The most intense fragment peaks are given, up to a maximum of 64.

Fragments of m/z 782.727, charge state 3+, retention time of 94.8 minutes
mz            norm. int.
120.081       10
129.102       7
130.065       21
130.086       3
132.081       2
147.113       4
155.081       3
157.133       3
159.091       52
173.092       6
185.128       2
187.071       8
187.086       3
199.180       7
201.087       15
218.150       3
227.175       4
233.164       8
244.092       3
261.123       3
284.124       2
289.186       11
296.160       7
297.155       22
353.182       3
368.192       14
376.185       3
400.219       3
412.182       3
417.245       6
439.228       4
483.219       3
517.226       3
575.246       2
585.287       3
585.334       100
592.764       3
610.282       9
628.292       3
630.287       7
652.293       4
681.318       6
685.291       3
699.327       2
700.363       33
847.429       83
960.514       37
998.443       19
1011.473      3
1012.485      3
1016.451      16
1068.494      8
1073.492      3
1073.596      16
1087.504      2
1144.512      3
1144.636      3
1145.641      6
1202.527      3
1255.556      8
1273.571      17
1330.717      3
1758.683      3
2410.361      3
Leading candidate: EALGEGAATDTWAILFDPAQAAK (very strong, 99%)
Molecular formula: C105H160N26O35; Theoretical neutral mass: 2345.1539 Da; Organism: Candidatus Thiodictyon; Measured neutral mass: 2345.159 Da
Fragment ions: 147.113 [y1], 218.150 [y2], 289.186 [y3], 417.245 [y4], 585.334 [y6], 700.363 [y7], 847.429 [y8], 960.514 [y9], 1073.596 [y10], 1144.636 [y11], 1330.717 [y12], 201.087 [b2], 628.292 [b7], 699.327 [b8], 1016.451 [b11], 1202.527 [b12], 1273.571 [b13], 129.102 [y1-H2O], 130.086 [y1-NH3], 400.219 [y4-NH3], 296.160 [b3-H2O], 353.182 [b4-H2O], 610.282 [b7-H2O], 681.318 [b8-H2O], 998.443 [b11-H2O], 1255.556 [b13-H2O], 173.092 [a2], 157.133 [AL-CO internal], 185.128 [AL internal], 187.071 [GE internal], 199.180 [IL-CO internal], 227.175 [IL internal], 244.092 [GEG internal], 284.124 [DPA internal], 297.155 [PAQ internal], 368.192 [PAQA internal], 376.185 [LFD internal], 412.182 [DPAQ internal], 439.228 [PAQAA internal], 120.081 [imm F], 159.091 [imm W]

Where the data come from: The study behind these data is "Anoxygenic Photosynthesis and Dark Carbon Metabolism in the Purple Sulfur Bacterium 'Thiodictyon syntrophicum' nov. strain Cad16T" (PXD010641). organism=Candidatus Thiodictyon syntrophicum str. Cad16. The sample: strain: Cad16T; genome: GCA_002813775.1; material: cells from in situ dialysis bag culture; medium: autotrophic Pfennig's medium II; setting: Lake Cadagno chemocline, in situ. The peptides come from proteins digested with trypsin. The peptide ions were fragmented by HCD; the mass spectrometer was Q Exactive.